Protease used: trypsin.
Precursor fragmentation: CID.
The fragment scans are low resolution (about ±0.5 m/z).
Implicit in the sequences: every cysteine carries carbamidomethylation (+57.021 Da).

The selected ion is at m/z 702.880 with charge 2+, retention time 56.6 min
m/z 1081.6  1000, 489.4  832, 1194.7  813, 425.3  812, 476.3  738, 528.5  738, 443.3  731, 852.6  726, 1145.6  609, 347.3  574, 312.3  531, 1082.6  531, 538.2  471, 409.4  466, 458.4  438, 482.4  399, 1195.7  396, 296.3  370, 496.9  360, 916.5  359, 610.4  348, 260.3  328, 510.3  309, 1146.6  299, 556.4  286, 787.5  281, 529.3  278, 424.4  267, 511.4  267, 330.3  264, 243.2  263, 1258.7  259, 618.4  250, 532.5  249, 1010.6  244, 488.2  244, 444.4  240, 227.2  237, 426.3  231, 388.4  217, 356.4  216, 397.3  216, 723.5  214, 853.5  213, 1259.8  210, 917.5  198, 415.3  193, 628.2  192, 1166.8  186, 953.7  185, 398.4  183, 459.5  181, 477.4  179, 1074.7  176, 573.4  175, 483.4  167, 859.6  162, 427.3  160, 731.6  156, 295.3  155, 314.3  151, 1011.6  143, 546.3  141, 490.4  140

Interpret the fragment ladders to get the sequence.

The precursor's neutral mass is 1403.745 Da, given m/z 702.880 and charge 2+.

Reading from the C-terminal end, the y series starts at water plus a proton (19.018):
y2 260.3: +241.3 = maybe K/Q + L/I; order not shown
y? 388.4: +128.1 = maybe K/Q, or A + G; order not shown
y? 489.4: +101.0 = T
y? 618.4: +129.0 = E
y? 731.6: +113.2 = L/I
y? 859.6: +128.0 = K/Q
What remains between the final y ion and the whole peptide (MH+)? 545.2 = an unassigned stretch

We read the b series from the N-terminus, starting from a proton (1.007):
b? 546.3: +545.3 = an unassigned stretch
b? 787.5: +241.2 = maybe K/Q + L/I; order not shown
b? 916.5: +129.0 = E
b? 1074.7: +158.2 = maybe A + S, or G + T; order not shown
b? 1145.6: +70.9 = A
b? 1258.7: +113.1 = L/I
From the final b ion to the whole peptide (MH+ minus water): 128.0 = K/Q

Given the precursor mass, the b ion at 1074.7 and the y ion at 388.4 break bonds that are 57.3 apart: G

Reading, N- to C-terminus: [545.3](K/Q)LETGAL(K/Q) (unresolved stretches are given as masses). L stands for leucine or isoleucine, which have the same mass.

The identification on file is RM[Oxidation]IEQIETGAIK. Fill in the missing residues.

545.3: RM[Oxidation]IE, 545.263 by calculation
Whole peptide: calculated 1403.744 Da, measured 1403.745.

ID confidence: 99%
Identified fragments: 243.2 = y2-NH3 | 260.3 = y2 | 314.3 = y3-NH3 | 388.4 = y4 | 489.4 = y5 | 490.4 = y5 13C | 546.3 = b4 | 618.4 = y6 | 731.6 = y7 | 787.5 = b6 | 859.6 = y8 | 916.5 = b7 | 917.5 = b7 13C | 1074.7 = b9 | 1145.6 = b10 | 1146.6 = b10 13C | 1258.7 = b11 | 1259.8 = b11 13C